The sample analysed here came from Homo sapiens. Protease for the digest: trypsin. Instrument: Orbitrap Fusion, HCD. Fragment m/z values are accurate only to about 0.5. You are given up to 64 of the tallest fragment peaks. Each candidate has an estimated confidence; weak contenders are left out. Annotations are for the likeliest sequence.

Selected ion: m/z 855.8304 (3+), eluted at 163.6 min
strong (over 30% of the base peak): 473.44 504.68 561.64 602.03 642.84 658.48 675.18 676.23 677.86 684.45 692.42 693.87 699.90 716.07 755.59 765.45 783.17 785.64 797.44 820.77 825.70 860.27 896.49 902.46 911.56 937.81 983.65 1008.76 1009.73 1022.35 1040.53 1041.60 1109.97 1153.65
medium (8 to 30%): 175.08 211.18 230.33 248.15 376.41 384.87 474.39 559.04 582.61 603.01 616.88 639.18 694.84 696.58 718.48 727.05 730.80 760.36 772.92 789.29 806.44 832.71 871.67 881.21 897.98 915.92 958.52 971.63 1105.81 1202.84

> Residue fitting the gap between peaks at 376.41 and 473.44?
Gap of 97.03 observed, consistent with residue mass 97.05 for proline (P).

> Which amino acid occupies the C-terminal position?
K = lysine.

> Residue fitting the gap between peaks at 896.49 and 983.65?
Taking the difference yields 87.16, in agreement with serine (S), residue mass 87.03.

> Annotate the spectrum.
376.41 y1, 473.44 y2, 911.56 y6, 1008.76 y7, 1105.81 y8, 1202.84 y9, 602.03 y9 2+, 658.48 y10 2+, 696.58 b4, 896.49 b6, 983.65 b7, 1040.53 b8, 1153.65 b9, 616.88 b10-H2O 2+, 1009.73 y7 iso1, 1041.60 b8 iso1

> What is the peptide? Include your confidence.
1) [+229.1629]-DFFGSISGIPLPPPPDLLPK[+229.1629] - very high

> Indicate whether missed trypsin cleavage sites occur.
Count: 0.